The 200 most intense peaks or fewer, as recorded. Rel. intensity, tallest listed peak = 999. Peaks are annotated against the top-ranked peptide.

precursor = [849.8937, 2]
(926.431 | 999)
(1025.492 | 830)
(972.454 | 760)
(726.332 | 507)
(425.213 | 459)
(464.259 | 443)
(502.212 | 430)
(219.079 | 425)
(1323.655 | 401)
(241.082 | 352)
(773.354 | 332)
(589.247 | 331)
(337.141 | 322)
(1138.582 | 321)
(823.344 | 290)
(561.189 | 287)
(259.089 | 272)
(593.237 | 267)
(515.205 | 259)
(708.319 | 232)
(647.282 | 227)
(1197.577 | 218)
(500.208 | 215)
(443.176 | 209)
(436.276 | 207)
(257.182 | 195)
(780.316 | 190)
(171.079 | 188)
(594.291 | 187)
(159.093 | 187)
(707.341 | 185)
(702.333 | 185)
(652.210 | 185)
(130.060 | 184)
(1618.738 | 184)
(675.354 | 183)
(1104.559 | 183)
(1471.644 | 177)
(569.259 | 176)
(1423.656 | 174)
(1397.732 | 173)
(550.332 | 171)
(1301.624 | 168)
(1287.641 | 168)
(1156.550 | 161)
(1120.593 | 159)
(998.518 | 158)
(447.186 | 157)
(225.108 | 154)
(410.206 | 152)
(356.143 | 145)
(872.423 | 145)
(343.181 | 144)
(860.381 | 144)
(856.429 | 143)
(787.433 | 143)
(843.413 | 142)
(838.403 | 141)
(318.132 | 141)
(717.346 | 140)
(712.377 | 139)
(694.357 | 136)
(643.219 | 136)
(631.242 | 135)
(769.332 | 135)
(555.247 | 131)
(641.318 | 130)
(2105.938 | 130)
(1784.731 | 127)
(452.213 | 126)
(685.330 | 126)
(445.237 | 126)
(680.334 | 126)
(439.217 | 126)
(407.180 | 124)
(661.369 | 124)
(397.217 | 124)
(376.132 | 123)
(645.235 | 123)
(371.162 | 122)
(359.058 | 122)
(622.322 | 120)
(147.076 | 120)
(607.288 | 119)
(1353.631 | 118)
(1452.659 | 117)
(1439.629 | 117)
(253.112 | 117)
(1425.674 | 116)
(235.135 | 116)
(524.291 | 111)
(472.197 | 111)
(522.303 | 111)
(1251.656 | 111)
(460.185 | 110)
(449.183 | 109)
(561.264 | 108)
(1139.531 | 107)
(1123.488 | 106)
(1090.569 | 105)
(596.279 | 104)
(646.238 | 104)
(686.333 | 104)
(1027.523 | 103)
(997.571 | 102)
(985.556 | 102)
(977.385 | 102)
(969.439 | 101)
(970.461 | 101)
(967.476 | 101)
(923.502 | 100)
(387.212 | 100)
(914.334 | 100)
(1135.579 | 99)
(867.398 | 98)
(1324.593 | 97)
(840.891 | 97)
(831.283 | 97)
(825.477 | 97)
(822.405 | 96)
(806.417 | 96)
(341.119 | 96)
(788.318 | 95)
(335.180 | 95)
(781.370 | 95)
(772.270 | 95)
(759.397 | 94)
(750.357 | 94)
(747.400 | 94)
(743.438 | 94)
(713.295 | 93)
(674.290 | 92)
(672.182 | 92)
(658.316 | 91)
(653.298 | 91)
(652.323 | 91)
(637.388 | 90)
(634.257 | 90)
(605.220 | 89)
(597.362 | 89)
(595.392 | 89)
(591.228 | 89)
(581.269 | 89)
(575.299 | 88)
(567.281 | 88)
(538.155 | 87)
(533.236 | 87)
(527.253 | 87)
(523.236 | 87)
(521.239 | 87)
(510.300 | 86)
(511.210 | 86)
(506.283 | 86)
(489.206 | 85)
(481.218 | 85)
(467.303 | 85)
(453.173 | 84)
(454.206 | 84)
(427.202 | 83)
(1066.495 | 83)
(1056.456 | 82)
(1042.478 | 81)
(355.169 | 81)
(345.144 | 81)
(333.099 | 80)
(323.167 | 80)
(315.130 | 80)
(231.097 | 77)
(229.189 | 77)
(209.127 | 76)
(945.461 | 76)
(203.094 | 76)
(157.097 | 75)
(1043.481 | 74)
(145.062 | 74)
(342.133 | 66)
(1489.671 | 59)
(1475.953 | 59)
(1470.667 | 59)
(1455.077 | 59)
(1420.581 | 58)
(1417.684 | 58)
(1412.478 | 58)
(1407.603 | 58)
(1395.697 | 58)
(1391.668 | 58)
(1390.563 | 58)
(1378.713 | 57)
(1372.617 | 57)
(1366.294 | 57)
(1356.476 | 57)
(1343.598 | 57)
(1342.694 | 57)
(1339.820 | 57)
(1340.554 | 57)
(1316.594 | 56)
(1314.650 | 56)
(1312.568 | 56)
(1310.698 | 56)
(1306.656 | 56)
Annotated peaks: 147.076 y1, 502.212 y4, 589.247 y5, 926.431 y8, 1025.492 y9, 1138.582 y10, 1323.655 y12, 561.189 b5, 674.290 b6, 773.354 b7, 860.381 b8, 1197.577 b11, 1423.656 b13, 259.089 y2-NH3, 219.079 a2, 840.891 precursor-H2O^2+, 315.130 internal EGQ, 356.143 internal PEE, 425.213 internal SIHS, 443.176 internal SPEE
Proposed peptide: DMEGQLVSIHSPEEQ (almost certain, 99%)
Elemental formula: C70H111N19O28S | Calculated monoisotopic mass: 1697.7567 Da | Backbone bonds with an ion: 9 of 14 | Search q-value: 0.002 | Protein: Low affinity immunoglobulin epsilon Fc receptor (FCER2, P06734) | Location: 193-207 | Organism: Homo sapiens

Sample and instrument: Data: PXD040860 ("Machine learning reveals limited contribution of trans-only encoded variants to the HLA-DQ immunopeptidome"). Origin (species): Homo sapiens. Sample details: run type: fraction series; strain: IHW09023; material: HLA-homozygous B lymphoblastoid cells; medium: RPMI with 15% fetal bovine serum and sodium pyruvate; extract: HLA-DQ-bound peptides (SPVL3 antibody affinity eluate); fraction: RP-HPLC fraction 20. Data were acquired on peptides that had not been treated with a protease. Measurements were performed with TripleTOF 5600 as the instrument.